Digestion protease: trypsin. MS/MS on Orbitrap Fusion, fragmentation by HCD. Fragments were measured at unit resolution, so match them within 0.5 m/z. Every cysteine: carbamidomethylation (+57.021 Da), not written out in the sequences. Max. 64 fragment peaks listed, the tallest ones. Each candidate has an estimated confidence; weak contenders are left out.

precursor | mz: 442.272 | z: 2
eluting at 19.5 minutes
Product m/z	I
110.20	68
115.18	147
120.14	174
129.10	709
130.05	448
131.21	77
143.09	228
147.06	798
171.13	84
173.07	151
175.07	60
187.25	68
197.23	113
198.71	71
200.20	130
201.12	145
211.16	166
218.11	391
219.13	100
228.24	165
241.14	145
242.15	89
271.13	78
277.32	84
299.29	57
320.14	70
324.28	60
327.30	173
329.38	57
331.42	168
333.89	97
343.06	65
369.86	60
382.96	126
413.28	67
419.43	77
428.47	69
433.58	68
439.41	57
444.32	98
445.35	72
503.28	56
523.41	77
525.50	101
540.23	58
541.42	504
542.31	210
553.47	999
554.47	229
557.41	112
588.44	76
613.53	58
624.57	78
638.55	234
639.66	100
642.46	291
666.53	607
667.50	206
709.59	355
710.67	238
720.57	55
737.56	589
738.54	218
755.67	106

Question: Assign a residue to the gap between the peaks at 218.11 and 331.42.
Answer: The spacing comes out at 113.31. That corresponds to leucine or isoleucine (L/I), residue mass 113.08.

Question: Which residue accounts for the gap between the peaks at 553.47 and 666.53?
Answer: The gap is 113.06, which matches leucine or isoleucine (L/I), residue mass 113.08.

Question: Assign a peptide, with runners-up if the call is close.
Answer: ARVPELAK (near certain)

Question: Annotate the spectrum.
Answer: {"147.06": "y1+", "200.20": "a2+ or y2-H2O+", "211.16": "b2-NH3+", "218.11": "y2+", "228.24": "b2+", "299.29": "a3+", "327.30": "b3+", "331.42": "y3+", "553.47": "b5+", "554.47": "b5+ 13C", "557.41": "y5+", "666.53": "b6+", "667.50": "b6+ 13C", "720.57": "b7-NH3+", "737.56": "b7+", "738.54": "b7+ 13C"}

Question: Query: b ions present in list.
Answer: b2, b3, b5, b6 and b7.